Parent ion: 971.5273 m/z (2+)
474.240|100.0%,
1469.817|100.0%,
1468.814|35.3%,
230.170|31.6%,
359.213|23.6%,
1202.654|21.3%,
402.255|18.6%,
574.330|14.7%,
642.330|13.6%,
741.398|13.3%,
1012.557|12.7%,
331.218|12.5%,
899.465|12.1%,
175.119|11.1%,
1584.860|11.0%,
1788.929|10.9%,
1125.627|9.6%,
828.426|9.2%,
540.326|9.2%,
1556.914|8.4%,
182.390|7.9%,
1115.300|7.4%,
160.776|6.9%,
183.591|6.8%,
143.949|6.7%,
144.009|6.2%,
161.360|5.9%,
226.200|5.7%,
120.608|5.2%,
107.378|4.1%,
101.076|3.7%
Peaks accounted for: 175.12 = y1 | 574.33 = y5 | 1468.81 = y14 | 359.21 = b1 | 474.24 = b2 | 642.33 = b4 | 741.40 = b5 | 828.43 = b6 | 899.47 = b7 | 1012.56 = b8 | 1125.63 = b9 | 331.22 = a1 | 230.17 = cleaved tag
Best candidate: (+229.16)-EDPAVSALLNEANTLR
Match probability: 99%
Could also be: n/a
PTMs: a TMT 6/10/11-plex tag on the N-terminus
Precursor mass error: +1.6 ppm
Intensity explained: 55%
Backbone bonds with an ion: 10 of 15
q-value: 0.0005
Taxon: Canis lupus
Neutral mass: 1941.040 Da
Order not shown by the fragments: P3-A4, N10-E11, A12-L15

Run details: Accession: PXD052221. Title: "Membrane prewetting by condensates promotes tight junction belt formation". The biological source of the sample is Canis lupus familiaris. Experimental condition: strain: MDCK-II. The peptides result from digestion with trypsin. Measurements were performed with Orbitrap Fusion Lumos as the instrument.